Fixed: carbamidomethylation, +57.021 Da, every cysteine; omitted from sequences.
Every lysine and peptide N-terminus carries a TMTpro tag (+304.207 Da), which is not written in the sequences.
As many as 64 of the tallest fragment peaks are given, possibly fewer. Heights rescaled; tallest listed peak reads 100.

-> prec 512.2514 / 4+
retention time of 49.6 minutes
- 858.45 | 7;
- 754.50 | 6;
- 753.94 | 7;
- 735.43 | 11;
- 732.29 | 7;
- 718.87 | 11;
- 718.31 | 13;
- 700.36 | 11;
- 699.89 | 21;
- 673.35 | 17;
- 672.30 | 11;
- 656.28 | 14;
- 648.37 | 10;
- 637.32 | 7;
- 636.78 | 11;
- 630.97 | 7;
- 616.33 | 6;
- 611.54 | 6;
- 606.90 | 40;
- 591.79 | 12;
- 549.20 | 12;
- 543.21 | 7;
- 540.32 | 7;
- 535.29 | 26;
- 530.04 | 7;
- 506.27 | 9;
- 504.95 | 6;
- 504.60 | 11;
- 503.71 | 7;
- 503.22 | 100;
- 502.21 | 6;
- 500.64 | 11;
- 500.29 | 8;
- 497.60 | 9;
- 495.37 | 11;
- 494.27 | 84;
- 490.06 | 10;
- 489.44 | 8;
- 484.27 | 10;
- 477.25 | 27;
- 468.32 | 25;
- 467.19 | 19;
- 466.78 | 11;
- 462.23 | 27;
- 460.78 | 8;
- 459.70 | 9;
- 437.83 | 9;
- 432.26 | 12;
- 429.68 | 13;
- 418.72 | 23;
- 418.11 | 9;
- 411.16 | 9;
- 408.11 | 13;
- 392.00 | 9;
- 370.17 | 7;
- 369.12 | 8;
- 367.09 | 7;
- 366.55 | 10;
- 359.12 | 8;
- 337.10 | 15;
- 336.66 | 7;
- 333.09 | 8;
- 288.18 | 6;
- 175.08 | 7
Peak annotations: y1 = 175.08, y3 = 411.16, y4 = 540.32, y9++ = 549.20, y10++ = 606.90, y11++ = 656.28, y12++ = 699.89, y12+++ = 467.19, b2 = 535.29, b3 = 648.37, b4 = 735.43, b9++ = 636.78, b10++ = 718.31, b11++ = 753.94
Best hit: DDLSVDHDAYAEHVR
Posterior probability: 0.99
Next best: none close
PTMs: only the fixed ones
Molecular formula: C81[13C]7H133N23[15N]2O31
Error: -0.5 ppm
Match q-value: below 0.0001
Measured neutral mass: 2044.976 Da
Order taken from the database: D1-D2, H7-A9, H13-V14

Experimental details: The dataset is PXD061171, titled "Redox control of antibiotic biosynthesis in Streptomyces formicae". This sample is of Streptomyces formicae origin. The sample: material: whole-cell biomass; medium: SFM agar; time: 5 days growth. The enzyme used for digestion was trypsin. Instrument used: Orbitrap Eclipse. Fragmentation used: CID. MS2 resolution: low (0.5 m/z tolerance).